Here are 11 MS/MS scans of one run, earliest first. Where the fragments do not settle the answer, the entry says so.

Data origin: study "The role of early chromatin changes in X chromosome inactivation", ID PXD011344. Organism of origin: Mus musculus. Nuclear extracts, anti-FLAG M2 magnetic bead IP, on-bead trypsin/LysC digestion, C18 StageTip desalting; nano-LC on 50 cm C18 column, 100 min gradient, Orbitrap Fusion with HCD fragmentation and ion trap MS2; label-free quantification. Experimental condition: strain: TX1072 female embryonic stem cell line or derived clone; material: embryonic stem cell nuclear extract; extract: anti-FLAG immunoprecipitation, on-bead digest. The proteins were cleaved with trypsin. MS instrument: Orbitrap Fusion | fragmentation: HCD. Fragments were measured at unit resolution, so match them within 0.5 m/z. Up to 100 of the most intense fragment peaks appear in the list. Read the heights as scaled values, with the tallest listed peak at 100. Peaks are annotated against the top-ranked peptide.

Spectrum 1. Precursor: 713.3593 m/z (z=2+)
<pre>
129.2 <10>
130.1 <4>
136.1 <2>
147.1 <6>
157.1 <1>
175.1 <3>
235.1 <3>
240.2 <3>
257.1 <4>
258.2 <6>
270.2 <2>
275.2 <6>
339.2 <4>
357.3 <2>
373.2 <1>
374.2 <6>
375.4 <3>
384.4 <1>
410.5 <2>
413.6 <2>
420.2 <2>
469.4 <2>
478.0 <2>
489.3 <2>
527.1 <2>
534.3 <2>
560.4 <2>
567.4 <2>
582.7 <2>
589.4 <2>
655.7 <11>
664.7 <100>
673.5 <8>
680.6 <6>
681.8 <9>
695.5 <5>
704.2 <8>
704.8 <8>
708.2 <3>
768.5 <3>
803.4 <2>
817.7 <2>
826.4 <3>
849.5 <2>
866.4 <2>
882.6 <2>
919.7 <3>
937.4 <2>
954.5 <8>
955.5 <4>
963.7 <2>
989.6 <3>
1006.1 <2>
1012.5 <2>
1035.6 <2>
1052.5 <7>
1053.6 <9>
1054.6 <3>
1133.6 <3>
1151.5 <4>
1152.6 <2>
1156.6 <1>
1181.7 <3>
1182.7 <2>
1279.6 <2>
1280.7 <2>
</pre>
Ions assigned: 147.1 is y1 +K; 275.2 is y2 +Q; 374.2 is y3 +V; 489.3 is y4 +D; 560.4 is y5 +A; 989.6 is y10; 270.2 is b2 +RL; 866.4 is b8; 937.4 is b9 +A; 1052.5 is b10 +D; 1151.5 is b11 +V; 1279.6 is b12 +Q; 257.1 is y2-18; 258.2 is y2-17; 339.2 is b3-98; 768.5 is b8-98; 954.5 is b10-98; 478.0 is b10-98^2+; 1053.6 is b11-98; 1133.6 is b11-18; 1181.7 is b12-98; 129.2 is a1 or y1-18; 664.7 is p-98^2+; 955.5 is b10-98 isotope; 1054.6 is b11-98 isotope; 1152.6 is b11 isotope; 1182.7 is b12-98 isotope
Likeliest peptide: RLS(ph)AGTTVADVQK
Match confidence: highly likely, 85%
Next best: RLSAGT(ph)TVADVQK (less likely, 10%)
Mods: phosphorylation on S3; Bond coverage: 7 of 12; From protein: Pleckstrin homology-like domain family B member 2 (Phldb2, Q8K1N2); Protein's organism: Mus musculus

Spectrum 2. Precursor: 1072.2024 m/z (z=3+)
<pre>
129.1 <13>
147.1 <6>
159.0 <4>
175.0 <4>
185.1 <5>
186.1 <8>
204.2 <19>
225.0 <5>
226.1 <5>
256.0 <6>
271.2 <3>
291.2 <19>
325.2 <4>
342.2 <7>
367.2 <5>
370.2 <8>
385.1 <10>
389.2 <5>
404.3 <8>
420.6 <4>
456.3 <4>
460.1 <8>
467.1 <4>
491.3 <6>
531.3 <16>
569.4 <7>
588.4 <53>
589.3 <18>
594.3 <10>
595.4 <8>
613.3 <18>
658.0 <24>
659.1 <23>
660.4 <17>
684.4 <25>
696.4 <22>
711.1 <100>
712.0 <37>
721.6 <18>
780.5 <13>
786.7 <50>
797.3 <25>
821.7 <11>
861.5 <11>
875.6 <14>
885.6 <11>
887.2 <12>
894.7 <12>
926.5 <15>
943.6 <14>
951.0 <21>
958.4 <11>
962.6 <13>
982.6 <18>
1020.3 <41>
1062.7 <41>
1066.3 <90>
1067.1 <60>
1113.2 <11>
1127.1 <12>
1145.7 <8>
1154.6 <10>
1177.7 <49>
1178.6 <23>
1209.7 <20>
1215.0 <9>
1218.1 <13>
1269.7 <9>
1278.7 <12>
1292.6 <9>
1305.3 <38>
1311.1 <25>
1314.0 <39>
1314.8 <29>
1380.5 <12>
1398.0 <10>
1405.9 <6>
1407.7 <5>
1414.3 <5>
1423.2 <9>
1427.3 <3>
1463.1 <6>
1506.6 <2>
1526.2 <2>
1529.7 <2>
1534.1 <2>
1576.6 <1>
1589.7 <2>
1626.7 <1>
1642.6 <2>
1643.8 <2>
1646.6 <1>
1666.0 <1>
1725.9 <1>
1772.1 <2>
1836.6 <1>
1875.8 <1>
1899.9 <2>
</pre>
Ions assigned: 147.1 is y1 +K; 204.2 is y2 +G; 291.2 is y3 +S; 404.3 is y4 +L; 491.3 is y5 +S; 588.4 is y6 +P; 861.5 is y9 +TTA; 962.6 is y10 +T; 658.0 is y14^2+; 786.7 is y17^2+ +SGI; 684.4 is y21^3+; 1218.1 is y24^2+ +Q(deam)QQ; 1311.1 is y25^2+ +W; 1423.2 is y27^2+ +SH; 271.2 is b3 +KAA; 370.2 is b4 +V; 594.3 is b6 +SH; 780.5 is b7 +W; 894.7 is b16^2+; 951.0 is b17^2+ +I; 1062.7 is b19^2+ +HS; 1127.1 is b21^2+ +GA; 1278.7 is b24^2+ +TTT; 1314.0 is b25^2+ +A; 1463.1 is b28^2+ +PSL; 129.1 is y1-18; 1414.3 is y27-18^2+; 885.6 is b16-18^2+; 1269.7 is b24-18^2+; 1305.3 is b25-18^2+; 342.2 is a4; 1177.7 is y13 or b22^2+; 1066.3 is p-18^3+; 159.0 is immonium W; 589.3 is y6 isotope
Likeliest peptide: KAAVSHWQ(deam)QQSYLDSGIHSGATTTAPSLSGK
Match confidence: less likely, 25%
Next best: KAAVSHWQQ(deam)QSYLDSGIHSGATTTAPSLSGK (less likely, 25%); KAAVSHWQQQ(deam)SYLDSGIHSGATTTAPSLSGK (less likely, 20%); something unlisted (less likely, 30%)

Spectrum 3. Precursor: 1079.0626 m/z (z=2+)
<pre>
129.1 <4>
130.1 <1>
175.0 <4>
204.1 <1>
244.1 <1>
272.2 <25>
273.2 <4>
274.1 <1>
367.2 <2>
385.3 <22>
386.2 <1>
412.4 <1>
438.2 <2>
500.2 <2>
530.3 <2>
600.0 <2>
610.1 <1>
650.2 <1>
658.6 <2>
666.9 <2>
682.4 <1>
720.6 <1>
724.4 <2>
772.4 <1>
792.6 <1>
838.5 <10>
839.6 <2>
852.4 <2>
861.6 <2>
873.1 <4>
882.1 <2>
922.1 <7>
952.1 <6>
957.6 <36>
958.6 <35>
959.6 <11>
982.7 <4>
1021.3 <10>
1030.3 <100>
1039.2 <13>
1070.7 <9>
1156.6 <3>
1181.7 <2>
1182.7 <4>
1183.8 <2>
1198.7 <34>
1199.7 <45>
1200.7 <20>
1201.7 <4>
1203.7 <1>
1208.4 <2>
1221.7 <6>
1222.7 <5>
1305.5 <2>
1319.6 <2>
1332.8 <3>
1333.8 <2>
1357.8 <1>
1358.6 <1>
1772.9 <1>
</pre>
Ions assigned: 175.0 is y1 +R; 385.3 is y3 +PL; 500.2 is y4 +D; 838.5 is y7 +PQL; 1305.5 is y11; 922.1 is y16^2+; 1772.9 is b16; 873.1 is y16-98^2+; 1221.7 is b12-98; 1030.3 is p-98^2+; 386.2 is y3 isotope; 839.6 is y7 isotope; 1222.7 is b12-98 isotope
Likeliest peptide: SVKPQLAQGRSS(ph)PQLDPLR
Match confidence: more likely than not, 75%
Next best: SVKPQLAQGRS(ph)SPQLDPLR (less likely, 10%)
From protein: Protein LSM14 homolog A (Lsm14a, Q8K2F8); Protein's organism: Mus musculus

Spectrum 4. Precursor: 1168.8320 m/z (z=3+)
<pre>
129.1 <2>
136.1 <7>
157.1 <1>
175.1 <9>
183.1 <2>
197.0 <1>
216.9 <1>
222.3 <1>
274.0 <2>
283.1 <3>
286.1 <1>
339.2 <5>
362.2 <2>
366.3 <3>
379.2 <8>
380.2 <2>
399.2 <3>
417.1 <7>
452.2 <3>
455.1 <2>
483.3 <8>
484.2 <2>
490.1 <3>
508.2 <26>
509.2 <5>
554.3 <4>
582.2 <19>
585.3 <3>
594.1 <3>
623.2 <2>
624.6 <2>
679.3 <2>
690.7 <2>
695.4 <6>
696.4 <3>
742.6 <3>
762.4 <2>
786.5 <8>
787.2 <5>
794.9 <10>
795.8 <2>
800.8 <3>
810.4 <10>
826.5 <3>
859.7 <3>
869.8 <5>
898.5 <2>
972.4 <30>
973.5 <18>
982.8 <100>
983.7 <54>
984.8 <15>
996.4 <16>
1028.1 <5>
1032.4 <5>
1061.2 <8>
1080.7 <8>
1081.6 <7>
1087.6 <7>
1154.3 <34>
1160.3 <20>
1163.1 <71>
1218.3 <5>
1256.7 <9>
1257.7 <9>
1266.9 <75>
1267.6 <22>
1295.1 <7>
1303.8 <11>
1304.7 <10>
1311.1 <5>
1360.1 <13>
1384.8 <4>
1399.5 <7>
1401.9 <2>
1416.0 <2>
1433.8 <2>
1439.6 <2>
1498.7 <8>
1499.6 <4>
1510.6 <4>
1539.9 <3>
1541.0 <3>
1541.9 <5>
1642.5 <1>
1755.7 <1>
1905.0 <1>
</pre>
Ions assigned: 175.1 is y1 +R; 508.2 is y4 +EFG; 623.2 is y5 +D; 786.5 is y6 +Y; 972.4 is y8 +GE; 794.9 is y13^2+; 1311.1 is y21^2+; 1510.6 is b14; 1266.9 is b22^2+; 1295.1 is b23^2+ +G; 1360.1 is b24^2+ +E; 1498.7 is b26^2+ +YD; 157.1 is y1-18; 362.2 is y3-17; 490.1 is y4-18; 1160.3 is y19-17^2+; 1257.7 is b22-18^2+; 136.1 is immonium Y; 509.2 is y4 isotope; 973.5 is y8 isotope
Likeliest peptide: TGYGGGFNERENVEYIEREESDGEYDEFGR as its M+1 isotope
Match confidence: less likely, 30%
Next best: something unlisted (more likely than not, 70%)

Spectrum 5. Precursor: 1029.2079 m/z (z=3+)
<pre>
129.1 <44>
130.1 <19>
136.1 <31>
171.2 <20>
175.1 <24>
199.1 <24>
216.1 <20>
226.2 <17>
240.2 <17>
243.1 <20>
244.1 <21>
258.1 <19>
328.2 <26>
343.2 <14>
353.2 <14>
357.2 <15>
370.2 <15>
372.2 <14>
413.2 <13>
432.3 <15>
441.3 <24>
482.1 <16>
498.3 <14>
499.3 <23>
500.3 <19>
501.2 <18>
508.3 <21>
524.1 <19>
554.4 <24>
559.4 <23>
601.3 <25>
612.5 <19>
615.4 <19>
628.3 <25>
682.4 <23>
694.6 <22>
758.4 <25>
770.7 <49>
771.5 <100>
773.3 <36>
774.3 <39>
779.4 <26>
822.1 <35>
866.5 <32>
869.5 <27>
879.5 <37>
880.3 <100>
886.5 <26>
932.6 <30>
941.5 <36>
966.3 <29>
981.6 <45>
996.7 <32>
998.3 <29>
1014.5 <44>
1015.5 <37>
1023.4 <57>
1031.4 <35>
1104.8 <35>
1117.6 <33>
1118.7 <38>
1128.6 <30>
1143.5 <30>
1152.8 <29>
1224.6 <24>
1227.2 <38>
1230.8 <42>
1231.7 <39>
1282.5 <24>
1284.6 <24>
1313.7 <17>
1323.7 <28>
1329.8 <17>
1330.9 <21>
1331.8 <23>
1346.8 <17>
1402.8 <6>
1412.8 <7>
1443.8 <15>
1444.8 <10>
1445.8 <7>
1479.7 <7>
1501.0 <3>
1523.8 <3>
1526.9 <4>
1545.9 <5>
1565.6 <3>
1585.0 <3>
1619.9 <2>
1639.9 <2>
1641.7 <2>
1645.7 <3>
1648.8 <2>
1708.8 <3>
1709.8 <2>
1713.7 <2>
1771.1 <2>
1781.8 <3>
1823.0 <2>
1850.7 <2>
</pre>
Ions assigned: 432.3 is y4; 682.4 is y6 +LH; 779.4 is y7 +P; 866.5 is y8 +S; 981.6 is y9 +D; 1224.6 is y11 +QN(deam); 694.6 is y12^2+ +Y; 771.5 is y14^2+ +PG; 822.1 is y15^2+ +T; 199.1 is b2 +VV; 328.2 is b3 +E; 441.3 is b4 +L; 554.4 is b5 +L; 932.6 is b8 +LQH; 524.1 is b9^2+ +N; 1117.6 is b10 +A; 559.4 is b10^2+; 1230.8 is b11 +L; 1329.8 is b12 +V; 1443.8 is b13 +N; 773.3 is b14^2+ +T; 129.1 is y1-18; 1523.8 is y14-18; 1526.9 is b14-18; 171.2 is a2; 1023.4 is p-18^3+; 136.1 is immonium Y; 1231.7 is b11 isotope
Likeliest peptide: VVELLLQHNALVNTPGYQN(deam)DSPLHDAVK
Match confidence: about even, 45%
Next best: VVELLLQHNALVNTPGYQNDSPLHDAVK as its M+1 isotope (less likely, 15%); VVELLLQHNALVNTPGYQ(deam)NDSPLHDAVK (less likely, 10%); VVELLLQHN(deam)ALVNTPGYQNDSPLHDAVK (less likely, 10%); something unlisted (less likely, 20%)
From protein: BRCA1-associated RING domain protein 1 (Bard1, O70445); Protein's organism: Mus musculus

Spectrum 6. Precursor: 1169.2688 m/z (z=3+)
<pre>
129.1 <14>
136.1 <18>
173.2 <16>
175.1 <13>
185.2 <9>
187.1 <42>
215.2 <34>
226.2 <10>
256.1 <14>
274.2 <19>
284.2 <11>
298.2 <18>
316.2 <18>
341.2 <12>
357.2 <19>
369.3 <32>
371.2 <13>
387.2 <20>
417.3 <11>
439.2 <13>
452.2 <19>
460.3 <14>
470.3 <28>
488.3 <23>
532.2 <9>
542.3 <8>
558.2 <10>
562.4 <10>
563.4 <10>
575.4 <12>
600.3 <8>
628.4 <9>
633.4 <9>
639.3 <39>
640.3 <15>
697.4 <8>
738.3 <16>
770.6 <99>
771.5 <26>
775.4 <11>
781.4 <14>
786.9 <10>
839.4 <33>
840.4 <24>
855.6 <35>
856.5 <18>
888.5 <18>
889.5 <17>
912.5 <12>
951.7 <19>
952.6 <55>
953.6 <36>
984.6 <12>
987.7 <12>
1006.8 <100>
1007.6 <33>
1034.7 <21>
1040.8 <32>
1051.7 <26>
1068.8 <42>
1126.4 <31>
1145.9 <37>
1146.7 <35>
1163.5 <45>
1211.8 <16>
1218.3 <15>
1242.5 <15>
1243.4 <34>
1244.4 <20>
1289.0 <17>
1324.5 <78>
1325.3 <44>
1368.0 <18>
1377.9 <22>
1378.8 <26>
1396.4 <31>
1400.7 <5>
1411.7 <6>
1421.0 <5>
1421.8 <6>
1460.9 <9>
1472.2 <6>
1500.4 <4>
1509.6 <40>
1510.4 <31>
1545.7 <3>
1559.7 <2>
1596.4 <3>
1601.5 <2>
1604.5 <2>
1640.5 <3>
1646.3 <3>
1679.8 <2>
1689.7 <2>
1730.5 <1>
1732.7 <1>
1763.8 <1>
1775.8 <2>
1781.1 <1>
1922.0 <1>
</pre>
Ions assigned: 175.1 is y1 +R; 855.6 is y17^2+; 1068.8 is y21^2+; 1126.4 is y22^2+ +D; 1211.8 is y24^2+ +AV; 1324.5 is y26^2+ +PE; 1396.4 is y28^2+ +GS; 1509.6 is y30^2+ +PE; 1006.8 is y30^3+; 1040.8 is y31^3+ +T; 1646.3 is y33^2+ +TA; 215.2 is b2 +TI; 316.2 is b3 +T; 387.2 is b4 +A; 488.3 is b5 +T; 417.3 is y4-17; 575.4 is y6-17; 298.2 is b3-18; 369.3 is b4-18; 470.3 is b5-18; 187.1 is a2; 460.3 is a5; 912.5 is y18^2+ or y27^3+; 1163.5 is p-18^3+
Likeliest peptide: TITATPEGSPEAVDLSLIGLPPPMSQ(deam)RPGSASATR
Match confidence: highly likely, 85%
Next best: something unlisted (less likely, 15%)
Mods: deamidation on Q26; Bond coverage: 11 of 34; From protein: Centrosomal protein of 131 kDa (Cep131, Q62036); Protein's organism: Mus musculus

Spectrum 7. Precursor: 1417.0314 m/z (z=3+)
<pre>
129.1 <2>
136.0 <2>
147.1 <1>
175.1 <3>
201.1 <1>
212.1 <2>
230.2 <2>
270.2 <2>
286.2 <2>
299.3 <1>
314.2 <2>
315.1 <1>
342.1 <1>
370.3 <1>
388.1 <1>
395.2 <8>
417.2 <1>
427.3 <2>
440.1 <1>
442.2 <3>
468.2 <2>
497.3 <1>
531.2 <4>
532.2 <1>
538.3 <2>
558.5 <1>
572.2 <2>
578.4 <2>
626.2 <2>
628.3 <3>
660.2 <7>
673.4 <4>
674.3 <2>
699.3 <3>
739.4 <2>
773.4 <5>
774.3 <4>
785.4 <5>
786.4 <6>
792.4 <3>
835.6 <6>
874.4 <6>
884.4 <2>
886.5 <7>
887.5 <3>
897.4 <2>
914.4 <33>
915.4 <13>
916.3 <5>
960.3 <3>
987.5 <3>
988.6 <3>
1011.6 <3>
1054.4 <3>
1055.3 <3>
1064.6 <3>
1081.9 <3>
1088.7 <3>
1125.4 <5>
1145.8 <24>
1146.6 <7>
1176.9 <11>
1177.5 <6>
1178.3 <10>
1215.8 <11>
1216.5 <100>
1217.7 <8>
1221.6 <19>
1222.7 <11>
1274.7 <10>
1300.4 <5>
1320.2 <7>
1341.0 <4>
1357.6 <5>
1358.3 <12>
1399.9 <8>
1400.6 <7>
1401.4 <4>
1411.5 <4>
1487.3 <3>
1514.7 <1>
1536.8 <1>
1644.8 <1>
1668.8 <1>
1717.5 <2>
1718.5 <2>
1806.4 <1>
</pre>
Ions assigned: 175.1 is y1 +R; 417.2 is y3 +NQ; 531.2 is y4 +N; 660.2 is y5 +E; 773.4 is y6 +L; 874.4 is y7 +T; 987.5 is y8 +L; 1274.7 is y11 +TAD; 1357.6 is y25^2+; 270.2 is b2 +RL; 442.2 is b4 +GD; 628.3 is b6 +GE; 699.3 is b7 +A; 786.4 is b8 +S; 914.4 is b9 +Q; 1011.6 is b10 +P; 1221.6 is b12 +PL; 897.4 is b9-17; 129.1 is a1; 886.5 is a9; 532.2 is y4 isotope; 915.4 is b9 isotope; 1222.7 is b12 isotope
Likeliest peptide: RLGDGEASQPPLPESPPQSQLNGGDALYVTADLTLENNQR as its M+1 isotope
Match confidence: more likely than not, 65%
Next best: RLGDGEASQPPLPESPPQSQLN(deam)GGDALYVTADLTLENNQR (less likely, 15%); something unlisted (less likely, 20%)

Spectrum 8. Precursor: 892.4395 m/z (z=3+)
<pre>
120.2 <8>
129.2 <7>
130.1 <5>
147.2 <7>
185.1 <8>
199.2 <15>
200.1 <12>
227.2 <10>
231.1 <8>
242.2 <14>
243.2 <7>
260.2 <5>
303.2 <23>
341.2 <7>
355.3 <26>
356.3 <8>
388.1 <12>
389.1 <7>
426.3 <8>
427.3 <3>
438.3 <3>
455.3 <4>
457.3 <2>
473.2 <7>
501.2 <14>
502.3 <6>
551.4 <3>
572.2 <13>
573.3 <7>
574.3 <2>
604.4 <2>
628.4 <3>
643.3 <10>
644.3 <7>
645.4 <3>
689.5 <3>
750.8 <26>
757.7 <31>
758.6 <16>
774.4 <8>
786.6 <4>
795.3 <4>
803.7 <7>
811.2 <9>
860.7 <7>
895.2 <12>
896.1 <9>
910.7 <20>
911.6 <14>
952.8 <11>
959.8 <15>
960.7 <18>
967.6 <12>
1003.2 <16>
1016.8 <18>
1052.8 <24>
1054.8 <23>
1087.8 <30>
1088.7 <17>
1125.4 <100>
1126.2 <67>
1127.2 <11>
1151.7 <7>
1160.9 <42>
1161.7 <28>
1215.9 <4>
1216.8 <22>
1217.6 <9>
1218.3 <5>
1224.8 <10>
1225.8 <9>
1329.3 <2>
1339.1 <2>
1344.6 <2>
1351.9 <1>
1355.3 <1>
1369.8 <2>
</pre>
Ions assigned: 303.2 is y2 +QR; 959.8 is y8; 757.7 is y13^2+; 895.2 is y16^2+ +CGD; 952.8 is y17^2+ +D; 1003.2 is y18^2+ +T; 1125.4 is y20^2+ +PF; 750.8 is y20^3+; 1160.9 is y21^2+ +A; 774.4 is y21^3+; 1224.8 is y22^2+ +Q; 227.2 is b2 +LL; 355.3 is b3 +Q; 426.3 is b4 +A; 457.3 is y4-18; 1151.7 is y21-18^2+; 1215.9 is y22-18^2+; 199.2 is a2; 120.2 is immonium F; 356.3 is b3 isotope; 427.3 is b4 isotope
Likeliest peptide: LLQAPFTDCGDGPMLRLEELGDQR as its M+1 isotope
Match confidence: highly likely, 90%
Mods: none; Bond coverage: 9 of 23; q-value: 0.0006; From protein: Inositol 1,4,5-trisphosphate-gated calcium channel ITPR1 (Itpr1, P11881); Protein's organism: Mus musculus

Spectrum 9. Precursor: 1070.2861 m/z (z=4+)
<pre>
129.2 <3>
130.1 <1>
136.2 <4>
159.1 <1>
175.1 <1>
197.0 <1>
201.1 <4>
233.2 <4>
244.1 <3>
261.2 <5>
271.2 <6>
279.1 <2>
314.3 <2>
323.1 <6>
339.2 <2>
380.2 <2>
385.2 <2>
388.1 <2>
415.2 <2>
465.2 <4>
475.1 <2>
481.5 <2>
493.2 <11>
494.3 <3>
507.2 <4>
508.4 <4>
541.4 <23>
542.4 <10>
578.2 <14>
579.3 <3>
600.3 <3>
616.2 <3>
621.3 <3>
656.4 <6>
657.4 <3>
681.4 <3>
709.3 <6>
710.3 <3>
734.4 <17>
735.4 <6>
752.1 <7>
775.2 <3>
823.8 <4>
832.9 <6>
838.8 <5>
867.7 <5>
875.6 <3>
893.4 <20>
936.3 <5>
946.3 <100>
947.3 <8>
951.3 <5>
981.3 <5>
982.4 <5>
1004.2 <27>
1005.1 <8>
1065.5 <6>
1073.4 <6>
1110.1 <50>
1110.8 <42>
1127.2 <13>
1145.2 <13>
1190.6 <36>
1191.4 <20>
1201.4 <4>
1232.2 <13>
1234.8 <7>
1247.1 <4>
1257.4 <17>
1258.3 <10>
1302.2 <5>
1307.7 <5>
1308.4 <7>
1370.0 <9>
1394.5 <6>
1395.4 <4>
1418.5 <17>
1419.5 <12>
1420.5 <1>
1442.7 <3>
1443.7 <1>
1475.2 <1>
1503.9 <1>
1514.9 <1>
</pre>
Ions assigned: 175.1 is y1 +R; 541.4 is y4 +PRI; 656.4 is y5 +D; 508.4 is y8^2+ +PFD; 1127.2 is y20^2+; 1257.4 is y22^2+ +PY; 1370.0 is y24^2+ +PQ; 1418.5 is y25^2+ +P; 946.3 is y25^3+; 1110.1 is y30^3+; 1190.6 is y33^3+ +PGS; 507.2 is b4; 578.2 is b5 +A; 709.3 is b6 +M; 1442.7 is b14; 1004.2 is b19-18^2+; 201.1 is a2; 136.2 is immonium Y; 542.4 is y4 isotope; 579.3 is b5 isotope; 657.4 is y5 isotope; 710.3 is b6 isotope; 1443.7 is b14 isotope
Likeliest peptide: DLYDAMPGSPPQGLPPQPYPIATHGGSIQYIPFDDPRIR as its M+1 isotope
Match confidence: highly likely, 85%
Next best: something unlisted (less likely, 15%)
Mods: none; Bond coverage: 12 of 38; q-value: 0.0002; From protein: Junctional cadherin 5-associated protein (Jcad, Q5DTX6); Protein's organism: Mus musculus

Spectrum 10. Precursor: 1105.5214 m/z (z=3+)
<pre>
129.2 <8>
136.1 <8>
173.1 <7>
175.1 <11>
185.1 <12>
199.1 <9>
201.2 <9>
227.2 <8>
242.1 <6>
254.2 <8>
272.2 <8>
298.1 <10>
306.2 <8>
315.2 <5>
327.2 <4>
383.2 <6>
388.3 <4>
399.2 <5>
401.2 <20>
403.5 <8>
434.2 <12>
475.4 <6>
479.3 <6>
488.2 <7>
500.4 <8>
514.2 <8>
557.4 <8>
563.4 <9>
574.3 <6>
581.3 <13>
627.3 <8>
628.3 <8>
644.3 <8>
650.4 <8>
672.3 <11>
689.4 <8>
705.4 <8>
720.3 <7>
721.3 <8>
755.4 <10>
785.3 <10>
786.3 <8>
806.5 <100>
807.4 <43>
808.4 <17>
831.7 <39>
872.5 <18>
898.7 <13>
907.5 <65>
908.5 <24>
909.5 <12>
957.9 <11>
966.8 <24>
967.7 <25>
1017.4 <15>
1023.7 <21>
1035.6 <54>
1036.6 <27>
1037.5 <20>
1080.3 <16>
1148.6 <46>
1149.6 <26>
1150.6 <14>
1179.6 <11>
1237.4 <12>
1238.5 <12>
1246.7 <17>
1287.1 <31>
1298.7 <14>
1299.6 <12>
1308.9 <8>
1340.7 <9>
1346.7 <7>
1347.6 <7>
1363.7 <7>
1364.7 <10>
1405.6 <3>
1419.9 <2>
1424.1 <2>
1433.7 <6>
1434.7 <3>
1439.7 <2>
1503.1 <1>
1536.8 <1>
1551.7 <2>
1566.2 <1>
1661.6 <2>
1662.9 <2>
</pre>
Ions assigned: 175.1 is y1 +R; 306.2 is y2 +M; 434.2 is y3 +Q; 581.3 is y4 +F; 806.5 is y6 +PQ; 907.5 is y7 +T; 1035.6 is y8 +Q; 1148.6 is y9 +L; 1433.7 is y12 +GDI; 831.7 is y14^2+ +PM; 966.8 is y17^2+ +PSS; 185.1 is b2 +IA; 272.2 is b3 +S; 563.4 is y4-18; 254.2 is b3-18; 644.3 is b7-18; 872.5 is b9-18; 1363.7 is b14-18; 1364.7 is b14-17; 807.4 is y6 isotope; 908.5 is y7 isotope; 1036.6 is y8 isotope; 1149.6 is y9 isotope
Likeliest peptide: IASSSSENNFLSGSPSSPMGDILQTPQFQMR as its M+1 isotope
Match confidence: highly likely, 90%
Mods: none; Bond coverage: 13 of 30; From protein: Nuclear mitotic apparatus protein 1 (Numa1, E9Q7G0); Protein's organism: Mus musculus

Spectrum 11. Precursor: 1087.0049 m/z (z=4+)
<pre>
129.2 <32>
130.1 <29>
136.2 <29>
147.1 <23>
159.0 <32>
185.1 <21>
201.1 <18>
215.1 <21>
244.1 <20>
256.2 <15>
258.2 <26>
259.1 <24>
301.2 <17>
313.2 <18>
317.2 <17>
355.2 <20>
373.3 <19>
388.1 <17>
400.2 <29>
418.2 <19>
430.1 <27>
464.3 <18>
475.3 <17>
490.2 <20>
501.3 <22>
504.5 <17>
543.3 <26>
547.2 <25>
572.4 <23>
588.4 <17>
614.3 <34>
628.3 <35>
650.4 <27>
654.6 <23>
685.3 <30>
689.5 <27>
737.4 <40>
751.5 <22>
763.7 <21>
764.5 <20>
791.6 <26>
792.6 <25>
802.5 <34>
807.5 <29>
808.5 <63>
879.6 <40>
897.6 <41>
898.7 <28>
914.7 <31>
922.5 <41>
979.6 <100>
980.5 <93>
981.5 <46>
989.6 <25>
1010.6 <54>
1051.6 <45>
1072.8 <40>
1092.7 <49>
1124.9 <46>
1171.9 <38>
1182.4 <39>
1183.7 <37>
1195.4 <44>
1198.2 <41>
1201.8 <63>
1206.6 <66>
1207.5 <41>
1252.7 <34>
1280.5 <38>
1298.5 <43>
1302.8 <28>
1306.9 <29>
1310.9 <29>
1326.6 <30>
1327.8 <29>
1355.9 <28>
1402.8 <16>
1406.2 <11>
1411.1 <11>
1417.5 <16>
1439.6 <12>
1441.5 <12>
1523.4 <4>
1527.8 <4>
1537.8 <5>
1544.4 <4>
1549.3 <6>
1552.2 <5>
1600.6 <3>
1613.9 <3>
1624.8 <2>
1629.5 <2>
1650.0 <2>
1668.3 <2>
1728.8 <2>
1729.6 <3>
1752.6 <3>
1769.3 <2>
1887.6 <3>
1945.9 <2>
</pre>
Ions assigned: 147.1 is y1 +K; 317.2 is y3 +GI; 464.3 is y4 +F; 807.5 is y7 +QQS; 922.5 is y8 +D; 979.6 is y9 +G; 1092.7 is y10 +L; 1206.6 is y11 +N; 791.6 is y14^2+ +EFV; 373.3 is b4; 501.3 is b5 +K; 897.6 is b9; 1010.6 is b10 +L; 1769.3 is b32^2+; 129.2 is y1-18; 355.2 is b4-18; 808.5 is b8-18; 879.6 is b9-18; 159.0 is immonium W; 898.7 is b9 isotope; 1207.5 is y11 isotope
Likeliest peptide: TASIKPEVALLDTQDMENMSDDDGWEFVNLGDQQSFGIK as its M+1 isotope
Match confidence: about even, 60%
Next best: TASIKPEVALLDTQDMENMSDDDGWEFVN(deam)LGDQQSFGIK (less likely, 15%); TASIKPEVALLDTQ(deam)DMENMSDDDGWEFVNLGDQQSFGIK (less likely, 5%); something unlisted (less likely, 20%)